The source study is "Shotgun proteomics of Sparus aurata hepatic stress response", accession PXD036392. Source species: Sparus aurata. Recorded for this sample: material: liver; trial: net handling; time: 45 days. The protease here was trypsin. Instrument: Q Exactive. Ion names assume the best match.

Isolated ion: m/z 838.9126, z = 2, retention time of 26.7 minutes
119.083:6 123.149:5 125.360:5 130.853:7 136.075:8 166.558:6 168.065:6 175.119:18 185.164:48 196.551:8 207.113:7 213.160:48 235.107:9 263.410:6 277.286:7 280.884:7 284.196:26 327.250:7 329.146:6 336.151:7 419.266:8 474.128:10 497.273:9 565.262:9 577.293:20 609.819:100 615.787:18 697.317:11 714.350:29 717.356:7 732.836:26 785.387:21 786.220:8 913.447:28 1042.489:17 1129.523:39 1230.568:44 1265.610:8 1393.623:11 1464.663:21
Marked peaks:
- 175.119: y1
- 577.293: y5
- 714.350: y6
- 785.387: y7
- 913.447: y8
- 1042.489: y9
- 1129.523: y10
- 565.262: y10²⁺
- 1230.568: y11
- 615.787: y11²⁺
- 1393.623: y12
- 697.317: y12²⁺
- 1464.663: y13
- 732.836: y13²⁺
- 213.160: b2
- 284.196: b3
- 185.164: a2
- 207.113: AY-CO internal
- 235.107: AY internal
- 329.146: EQA internal
- 136.075: imm Y
Peptide: LVAYTSEQAHSSVER (almost certain)
Mods: none; Calculated monoisotopic mass: 1675.8166 Da; Precursor mass error: -3.5 ppm; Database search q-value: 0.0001; Protein match: Aromatic-L-amino-acid decarboxylase (DDC, A0A671XEJ5); Position in protein: 183-197; Organism: Sparus aurata; Order not fixed by the main ion series: L1-V2, S11-E14